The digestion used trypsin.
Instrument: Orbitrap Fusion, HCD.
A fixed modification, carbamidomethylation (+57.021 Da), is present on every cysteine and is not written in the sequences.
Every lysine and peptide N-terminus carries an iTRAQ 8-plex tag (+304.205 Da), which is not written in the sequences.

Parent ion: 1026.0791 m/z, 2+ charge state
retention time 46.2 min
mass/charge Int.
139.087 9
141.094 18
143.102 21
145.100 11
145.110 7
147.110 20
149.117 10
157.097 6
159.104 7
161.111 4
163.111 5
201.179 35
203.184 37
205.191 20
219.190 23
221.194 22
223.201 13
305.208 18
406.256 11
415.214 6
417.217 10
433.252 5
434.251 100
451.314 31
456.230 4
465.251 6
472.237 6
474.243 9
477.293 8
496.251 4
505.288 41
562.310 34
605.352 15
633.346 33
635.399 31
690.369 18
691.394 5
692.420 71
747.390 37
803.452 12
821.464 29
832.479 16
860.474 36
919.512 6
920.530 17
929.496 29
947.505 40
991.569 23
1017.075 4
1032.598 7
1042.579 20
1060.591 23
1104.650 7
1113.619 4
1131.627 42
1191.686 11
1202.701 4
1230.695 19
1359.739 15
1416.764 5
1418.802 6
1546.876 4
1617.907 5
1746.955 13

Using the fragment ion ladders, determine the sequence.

The precursor ion (m/z 1026.0791, charge 2+) has a neutral mass of 2050.144 Da.

Reading the y ions from the C-terminus, with water plus a proton (19.018) as the start:
y1 451.314: +432.296 = K(+304.21)
y3 635.399: +184.085 = a gap that could be P + S
y4 692.420: +57.021 = G
y5 821.464: +129.044 = E
y6 920.530: +99.066 = V
y7 991.569: +71.039 = A
y8 1104.650: +113.081 = L/I
y9 1191.686: +87.036 = S
y 1418.802: +227.116 = a gap that could be L/I + N, or Q + V
y 1546.876: +128.074 = a gap that could be Q, or A + G
y 1617.907: +71.031 = A
From the last y ion to the intact peptide (MH+): 433.24 = E with the terminal +304.21

Series: b; read from: N-terminus; start: a proton (1.007):
b1 434.251: +433.244 = E with the terminal +304.21
b2 505.288: +71.037 = A
b3 562.310: +57.022 = G
b4 633.346: +71.036 = A
b5 690.369: +57.023 = G
b6 747.390: +57.021 = G
b7 860.474: +113.084 = L/I
b8 947.505: +87.031 = S
b9 1060.591: +113.086 = L/I
b10 1131.627: +71.036 = A
b11 1230.695: +99.068 = V
b12 1359.739: +129.044 = E
b13 1416.764: +57.025 = G
MH+ less water exceeds the last b ion by 616.38, corresponding to a gap (residues unknown)

What the steps support is EAGAGGLSLAVEG<gap 184.085>K; they leave the rest open. Mass does not tell L from I, so L stands for either.

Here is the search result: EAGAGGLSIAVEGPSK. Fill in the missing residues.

Gap 184.085 -> PS (184.085)
Calculated mass 2050.152 Da; observed 2050.144 Da.

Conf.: 99%
Peak identities: y1 at 451.314, y3 at 635.399, y4 at 692.420, y5 at 821.464, y6 at 920.530, y7 at 991.569, y8 at 1104.650, y9 at 1191.686, y12 at 1418.802, y14 at 1546.876, y15 at 1617.907, b1 at 434.251, b2 at 505.288, b3 at 562.310, b4 at 633.346, b5 at 690.369, b6 at 747.390, b7 at 860.474, b8 at 947.505, b9 at 1060.591, b10 at 1131.627, b11 at 1230.695, b12 at 1359.739, b13 at 1416.764, y5-H2O at 803.452, b8-H2O at 929.496, b9-H2O at 1042.579, b10-H2O at 1113.619, a1 at 406.256, a2 at 477.293, a4 at 605.352, a7 at 832.479, a8 at 919.512, a9 at 1032.598, a11 at 1202.701, prec-H2O 2+ at 1017.075